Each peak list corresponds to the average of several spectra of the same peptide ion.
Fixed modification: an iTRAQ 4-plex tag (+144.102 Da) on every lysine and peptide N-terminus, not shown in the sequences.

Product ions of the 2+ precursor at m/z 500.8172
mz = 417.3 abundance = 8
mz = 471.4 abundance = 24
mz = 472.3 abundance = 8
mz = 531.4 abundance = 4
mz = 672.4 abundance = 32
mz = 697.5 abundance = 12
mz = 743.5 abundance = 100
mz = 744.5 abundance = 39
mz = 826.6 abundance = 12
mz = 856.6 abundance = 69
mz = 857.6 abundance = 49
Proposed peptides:
1) LAAALIER 99%
Theoretical neutral mass: 999.6199 Da; Bond coverage: 6 of 7; From protein: Aspartate aminotransferase, chloroplastic (ASP5, P46248); Position in protein: 160-167; Taxon: Arabidopsis thaliana; Order not shown by the fragments: none
Matched peaks: y3 (417.3), b4 (471.4), b4 isotope (472.3), y6 (672.4), b6 (697.5), y7 (743.5), y7 isotope (744.5), b7 (826.6)

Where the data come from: Sample species: Arabidopsis thaliana. Note that fragmentation was by CID. Low-resolution MS/MS; allow 0.5 m/z on fragment masses.